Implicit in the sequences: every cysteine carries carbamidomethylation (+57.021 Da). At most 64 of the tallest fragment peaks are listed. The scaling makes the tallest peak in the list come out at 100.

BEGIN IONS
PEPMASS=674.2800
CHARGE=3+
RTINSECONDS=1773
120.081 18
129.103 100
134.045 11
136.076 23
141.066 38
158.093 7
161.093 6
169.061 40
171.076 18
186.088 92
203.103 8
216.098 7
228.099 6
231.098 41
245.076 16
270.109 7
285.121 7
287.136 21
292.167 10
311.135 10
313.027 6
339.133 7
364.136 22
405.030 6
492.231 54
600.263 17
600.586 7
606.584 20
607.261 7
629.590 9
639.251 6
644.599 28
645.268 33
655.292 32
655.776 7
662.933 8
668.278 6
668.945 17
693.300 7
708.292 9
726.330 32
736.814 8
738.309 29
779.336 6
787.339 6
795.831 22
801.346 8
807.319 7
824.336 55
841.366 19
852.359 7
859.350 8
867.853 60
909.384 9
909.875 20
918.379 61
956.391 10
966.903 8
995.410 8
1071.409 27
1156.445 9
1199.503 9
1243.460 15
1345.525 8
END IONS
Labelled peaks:
- 186.088: b2
- 918.379: y16^2+
- 867.853: y15^2+
- 824.336: y14^2+
- 492.231: y4
- 231.098: int TE
- 169.061: b2-17
- 655.292: y5
- 726.330: y6
- 738.309: y12^2+
- 1071.409: y9
- 136.076: immonium Y
- 795.831: y13^2+
- 364.136: y3
- 287.136: b3
- 909.875: y16-17^2+
- 841.366: y7
- 120.081: immonium F
- 600.263: y10^2+
- 245.076: y2-18
- 134.045: y1
- 956.391: y8
- 292.167: int YK
- 1199.503: y10
- 909.384: y16-18^2+
- 203.103: int TE-28
- 859.350: y15-17^2+
- 966.903: y17-17^2+
- 270.109: b3-17
- 216.098: int NT
- 158.093: a2
- 655.776: y11-18^2+
- 639.251: b12-18^2+
- 668.278: parent-18^3+
Call: ANTSGDFEKDDDAYKTED [very strong]
Formula: C83H121N21O38 | Theoretical neutral mass: 2019.8181 Da | Cleavages seen: 14 of 17 | Order not fixed by the main ion series: A1-N2, F7-E8, T16-E17

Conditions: The sample derives from Homo sapiens. Dissociation method: HCD.